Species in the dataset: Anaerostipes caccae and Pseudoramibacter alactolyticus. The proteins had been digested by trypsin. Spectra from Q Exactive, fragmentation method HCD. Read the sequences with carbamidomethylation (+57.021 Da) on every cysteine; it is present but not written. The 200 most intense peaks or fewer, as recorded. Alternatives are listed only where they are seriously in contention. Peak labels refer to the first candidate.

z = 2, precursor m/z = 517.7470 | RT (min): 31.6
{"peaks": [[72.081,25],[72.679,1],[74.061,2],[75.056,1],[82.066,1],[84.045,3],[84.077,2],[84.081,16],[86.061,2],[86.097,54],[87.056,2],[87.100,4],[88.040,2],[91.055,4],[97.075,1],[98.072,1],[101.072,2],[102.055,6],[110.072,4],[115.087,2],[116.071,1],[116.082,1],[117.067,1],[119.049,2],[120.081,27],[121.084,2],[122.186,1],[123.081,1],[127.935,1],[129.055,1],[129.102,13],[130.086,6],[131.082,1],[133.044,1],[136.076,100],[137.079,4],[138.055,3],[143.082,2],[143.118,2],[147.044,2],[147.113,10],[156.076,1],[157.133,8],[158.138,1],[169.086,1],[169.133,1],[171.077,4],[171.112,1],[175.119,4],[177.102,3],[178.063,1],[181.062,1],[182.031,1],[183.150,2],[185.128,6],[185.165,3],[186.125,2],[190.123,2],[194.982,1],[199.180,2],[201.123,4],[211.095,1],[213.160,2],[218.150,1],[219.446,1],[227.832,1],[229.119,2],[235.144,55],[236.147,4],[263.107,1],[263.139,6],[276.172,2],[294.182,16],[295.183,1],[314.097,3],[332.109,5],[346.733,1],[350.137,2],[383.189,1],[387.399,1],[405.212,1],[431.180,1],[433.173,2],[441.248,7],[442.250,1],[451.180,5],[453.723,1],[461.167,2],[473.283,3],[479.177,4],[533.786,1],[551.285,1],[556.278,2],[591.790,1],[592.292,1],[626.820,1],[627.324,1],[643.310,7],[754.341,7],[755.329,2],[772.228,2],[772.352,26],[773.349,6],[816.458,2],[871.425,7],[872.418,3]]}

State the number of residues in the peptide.
The peptide is 8 residues long.

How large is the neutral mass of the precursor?
Neutral mass: 1033.479 Da; formula: (m/z − 1.00728) × 2.

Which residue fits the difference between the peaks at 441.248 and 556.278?
Between the peaks lies a gap of 115.030, matching aspartate (D), for which the residue mass is 115.027.

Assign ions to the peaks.
y1: 147.113
y2: 294.182
y3: 441.248
y4: 556.278
y5: 643.310
y6: 772.352
y7: 871.425
b2: 263.139
y1-18: 129.102
y1-17: 130.086
y2-18: 276.172
y6-18: 754.341
y6-17: 755.329
a2: 235.144
internal-VE-28: 201.123
internal-VE: 229.119
internal-ESD-18: 314.097
internal-ESD: 332.109
internal-SDF: 350.137
internal-VESD: 431.180
internal-ESDF: 479.177
imm V: 72.081
imm E-18: 84.045
imm K-17: 84.081
imm D: 88.040
imm E: 102.055
imm F: 120.081
imm Y: 136.076
imm F isotope: 121.084
imm Y isotope: 137.079
a2 isotope: 236.147
y2 isotope: 295.183
y3 isotope: 442.250
y6 isotope: 773.349

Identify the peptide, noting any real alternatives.
YVESDFFK
Probability correct: 0.99
Next best: none in contention

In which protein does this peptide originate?
Phosphohexomutase (manA, B0MJ17, Anaerostipes caccae), residues 241 to 248.

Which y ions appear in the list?
y1, y2, y3, y4, y5, y6 and y7.

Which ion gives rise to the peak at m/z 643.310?
You are looking at y5 at m/z 643.310, which corresponds to the last 5 residues (SDFFK), charge 1+.